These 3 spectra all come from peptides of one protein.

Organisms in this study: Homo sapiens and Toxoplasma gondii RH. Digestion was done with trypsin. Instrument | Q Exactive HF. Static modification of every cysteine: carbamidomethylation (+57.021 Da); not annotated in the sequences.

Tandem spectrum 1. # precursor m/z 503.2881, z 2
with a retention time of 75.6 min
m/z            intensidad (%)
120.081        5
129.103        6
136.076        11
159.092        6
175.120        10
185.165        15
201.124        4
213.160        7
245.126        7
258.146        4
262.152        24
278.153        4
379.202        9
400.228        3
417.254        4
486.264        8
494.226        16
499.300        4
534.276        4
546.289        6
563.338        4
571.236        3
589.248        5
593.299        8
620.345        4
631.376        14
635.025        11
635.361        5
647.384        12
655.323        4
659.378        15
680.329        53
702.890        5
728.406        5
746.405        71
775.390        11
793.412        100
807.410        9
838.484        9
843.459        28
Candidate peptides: {"VIISVDTMK": "99%"}
Fragment assignments: 793.412 [y7]; 680.329 [y6]; 494.226 [y4]; 185.165 [a2]; 379.202 [y3]; 593.299 [y5]; 213.160 [b2]; 129.103 [y1-18]; 278.153 [y2]; 201.124 [internal IS]

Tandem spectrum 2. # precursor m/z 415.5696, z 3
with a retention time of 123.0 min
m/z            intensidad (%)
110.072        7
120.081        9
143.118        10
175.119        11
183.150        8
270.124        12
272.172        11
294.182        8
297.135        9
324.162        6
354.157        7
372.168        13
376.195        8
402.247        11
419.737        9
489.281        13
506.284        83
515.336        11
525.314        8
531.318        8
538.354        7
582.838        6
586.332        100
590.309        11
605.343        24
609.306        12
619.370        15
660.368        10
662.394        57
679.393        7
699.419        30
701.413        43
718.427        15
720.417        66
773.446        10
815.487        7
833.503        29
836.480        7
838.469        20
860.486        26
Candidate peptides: {"QWPLTLPHPR": "99%"}
Fragment assignments: 506.284 [y4]; 720.417 [y6]; 833.503 [y7]; 619.370 [y5]; 609.306 [b5-17]; 272.172 [y2]; 175.119 [y1]; 297.135 [b2-18]; 110.072 [immonium H]; 815.487 [y7-18]

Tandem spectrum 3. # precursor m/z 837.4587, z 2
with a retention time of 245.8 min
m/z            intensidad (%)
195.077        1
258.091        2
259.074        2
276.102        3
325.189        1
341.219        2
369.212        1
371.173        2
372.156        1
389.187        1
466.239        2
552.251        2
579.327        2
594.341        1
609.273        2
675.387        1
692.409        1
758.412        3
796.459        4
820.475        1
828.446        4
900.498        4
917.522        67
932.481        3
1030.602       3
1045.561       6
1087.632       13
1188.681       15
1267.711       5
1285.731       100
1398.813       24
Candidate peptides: {"QM[+15.9949]LPTGIPQLLGFSR": "99%"}
Fragment assignments: 1285.731 [y12]; 917.522 [y8]; 1398.813 [y13]; 1188.681 [y11]; 1087.632 [y10]; 1267.711 [y12-18]; 900.498 [y8-17]; 828.446 [precursor-18^2]; 1030.602 [y9]; 276.102 [b2]; 466.239 [y4]; 371.173 [b3-18]; 579.327 [y5]; 259.074 [b2-17]; 258.091 [b2-18]; 692.409 [y6]; 325.189 [b3-64]; 820.475 [y7]; 389.187 [b3]; 675.387 [y6-17]; 369.212 [internal LPTG]; 372.156 [b3-17]

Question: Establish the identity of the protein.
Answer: Dihydropteroate synthase (BN1205_074700, B6KBG5, Toxoplasma gondii).

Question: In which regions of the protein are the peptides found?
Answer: QWPLTLPHPR (270-279), VIISVDTMK (523-531), QMLPTGIPQLLGFSR (645-659).

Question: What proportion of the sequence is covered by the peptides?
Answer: Coverage by residue: 34 of 748 (5%).